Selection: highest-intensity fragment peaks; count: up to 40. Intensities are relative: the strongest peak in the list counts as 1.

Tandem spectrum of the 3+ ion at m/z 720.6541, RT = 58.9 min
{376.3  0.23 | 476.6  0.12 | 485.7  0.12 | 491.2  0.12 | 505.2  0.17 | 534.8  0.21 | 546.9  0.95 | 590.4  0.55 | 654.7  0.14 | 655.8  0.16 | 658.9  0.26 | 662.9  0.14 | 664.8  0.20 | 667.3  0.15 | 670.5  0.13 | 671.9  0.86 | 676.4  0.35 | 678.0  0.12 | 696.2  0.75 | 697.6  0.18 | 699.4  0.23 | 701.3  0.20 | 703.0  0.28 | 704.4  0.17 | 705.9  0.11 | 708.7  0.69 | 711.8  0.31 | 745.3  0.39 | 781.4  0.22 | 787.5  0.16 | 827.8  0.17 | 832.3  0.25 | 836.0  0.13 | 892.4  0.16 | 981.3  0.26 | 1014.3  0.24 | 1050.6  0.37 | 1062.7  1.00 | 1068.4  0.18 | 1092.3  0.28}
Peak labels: b8-H3PO4^2 (485.7), b8^2 (534.8), y9^2 (546.9), y10^2 (590.4), y11-H2O^2 (654.7), b10^2 (664.8), b11-H2O^2 (699.4), b11^2 (708.7), y6 (745.3), y7 (832.3), b7 (981.3), b8 (1068.4), y9 (1092.3)
Peptide matches:
  (+229.16)-APS(+79.97)PDGFSPYSPEETNR (prob. 90%)
PTMs: a TMT 6/10/11-plex tag on the N-terminus and phosphorylation on S3
Elemental formula: C88[13C]4H136N22[15N]O35P
Calculated monoisotopic mass: 2158.9411 Da
Precursor mass error: -0.3 ppm
Intensity explained: 38%
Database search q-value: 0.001
Protein: Mitogen-activated protein kinase kinase kinase 1 (MAP3K1, Q13233)
Protein positions: 290-306
Precursor neutral mass: 2158.940 Da
Order taken from the database: A1-F7, P9-Y10, P12-R17

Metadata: Source organism: Homo sapiens. Sample details: strain: HEK293T; material: cells; extract: phosphopeptide enrichment (Fe-NTA); fraction: 3. Digestion enzyme: trypsin. Instrument: Orbitrap Fusion Lumos, CID. MS2 resolution: low (0.5 m/z tolerance).